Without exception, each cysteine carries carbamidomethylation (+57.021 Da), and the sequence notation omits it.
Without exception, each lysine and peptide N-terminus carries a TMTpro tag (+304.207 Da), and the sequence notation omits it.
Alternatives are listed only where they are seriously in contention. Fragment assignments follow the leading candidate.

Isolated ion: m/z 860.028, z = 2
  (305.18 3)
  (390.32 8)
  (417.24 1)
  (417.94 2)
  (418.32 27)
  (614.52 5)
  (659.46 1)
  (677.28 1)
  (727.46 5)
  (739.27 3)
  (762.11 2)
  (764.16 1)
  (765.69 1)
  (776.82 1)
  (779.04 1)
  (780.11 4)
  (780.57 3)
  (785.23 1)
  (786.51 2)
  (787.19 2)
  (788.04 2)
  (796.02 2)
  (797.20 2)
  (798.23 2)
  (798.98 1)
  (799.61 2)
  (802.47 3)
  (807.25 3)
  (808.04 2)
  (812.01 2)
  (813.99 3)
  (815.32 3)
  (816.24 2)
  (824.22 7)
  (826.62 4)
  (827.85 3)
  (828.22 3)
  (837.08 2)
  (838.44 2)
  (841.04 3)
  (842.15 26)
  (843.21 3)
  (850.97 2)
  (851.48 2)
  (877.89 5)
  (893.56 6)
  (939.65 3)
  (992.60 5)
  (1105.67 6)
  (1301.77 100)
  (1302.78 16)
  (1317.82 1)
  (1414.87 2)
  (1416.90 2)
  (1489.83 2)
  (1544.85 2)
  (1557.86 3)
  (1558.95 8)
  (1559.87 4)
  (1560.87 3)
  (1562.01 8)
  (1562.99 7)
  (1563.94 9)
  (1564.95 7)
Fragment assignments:
mz,ion
390.32,a1
418.32,b1
614.52,b3
727.46,b4
780.57,y6
826.62,b5
850.97,p-H2O^2
893.56,y7
939.65,b6
992.60,y8
1105.67,y9
1301.77,y11
1302.78,y11 M+1
1317.82,b9
1416.90,b10
Likeliest peptide: LPVLVLSQYVQR
How sure: very high, 99%
Mods: only the fixed ones | Calculated monoisotopic mass: 1718.0415 Da | Share of listed intensity explained: 54% | Backbone bonds with an ion: 7 of 11 | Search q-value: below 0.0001 | Neutral mass: 1718.041 Da | Order not fixed by the main ion series: P2-V3, S7-Y9, Q11-R12

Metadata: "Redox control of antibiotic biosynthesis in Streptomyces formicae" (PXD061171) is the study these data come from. Taxon: Streptomyces formicae. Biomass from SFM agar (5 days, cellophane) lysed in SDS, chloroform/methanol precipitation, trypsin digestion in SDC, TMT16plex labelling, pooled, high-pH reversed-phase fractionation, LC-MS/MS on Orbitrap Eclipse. Conditions of this sample: material: whole-cell biomass; medium: SFM agar; time: 5 days growth. The digestion used trypsin. Instrument and fragmentation method: Orbitrap Eclipse, CID. Fragment tolerance: 0.5 m/z.